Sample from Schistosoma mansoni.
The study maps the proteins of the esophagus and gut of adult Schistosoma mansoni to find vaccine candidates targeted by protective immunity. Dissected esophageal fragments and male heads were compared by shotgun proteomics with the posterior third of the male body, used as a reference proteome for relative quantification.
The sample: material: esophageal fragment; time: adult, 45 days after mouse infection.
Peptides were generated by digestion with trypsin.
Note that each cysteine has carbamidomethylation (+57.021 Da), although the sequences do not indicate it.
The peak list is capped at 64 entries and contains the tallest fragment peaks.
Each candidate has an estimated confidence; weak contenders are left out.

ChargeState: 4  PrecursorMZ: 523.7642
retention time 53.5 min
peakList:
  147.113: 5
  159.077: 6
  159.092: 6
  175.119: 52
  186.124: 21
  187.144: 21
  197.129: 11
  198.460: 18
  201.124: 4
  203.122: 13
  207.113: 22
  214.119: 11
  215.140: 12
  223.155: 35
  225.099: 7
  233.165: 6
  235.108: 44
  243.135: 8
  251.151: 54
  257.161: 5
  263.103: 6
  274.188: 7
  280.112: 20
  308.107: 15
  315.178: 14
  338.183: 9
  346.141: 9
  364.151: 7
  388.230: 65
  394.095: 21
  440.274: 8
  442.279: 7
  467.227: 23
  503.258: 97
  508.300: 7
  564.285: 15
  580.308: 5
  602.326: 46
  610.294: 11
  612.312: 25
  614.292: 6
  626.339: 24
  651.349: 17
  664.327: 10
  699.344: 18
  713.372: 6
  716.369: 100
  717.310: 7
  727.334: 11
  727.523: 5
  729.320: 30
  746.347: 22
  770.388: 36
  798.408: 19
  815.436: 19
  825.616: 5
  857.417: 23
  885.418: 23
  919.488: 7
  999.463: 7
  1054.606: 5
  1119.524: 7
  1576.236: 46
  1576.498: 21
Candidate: HLSEFDKCFIVNVDNVR (very strong)
Molecular formula: C92H142N26O28S
Precursor mass error: +3.3 ppm
Bond coverage: 13 of 16
Taxon: Schistosoma mansoni
Fragment annotation: 175.119 y1; 186.124 int VN-CO; 201.124 int LS; 214.119 int VN; 223.155 a2; 251.151 b2; 257.161 y2-NH3; 274.188 y2; 280.112 int CF-CO; 308.107 int CF; 338.183 b3; 388.230 y3; 467.227 b4; 503.258 y4; 602.326 y5; 614.292 b5; 699.344 y6-NH3; 716.369 y6; 729.320 b6; 798.408 y7-NH3; 815.436 y7; 857.417 b7
Apparently also in the isolation window: DFTLEELQSFDGSGEHKR/4 at m/z 524.50, with 263.103 b2; 364.151 b3; 440.274 y3; 626.339 y5; 713.372 y6; 770.388 y7; 885.418 y8; 1119.524 y10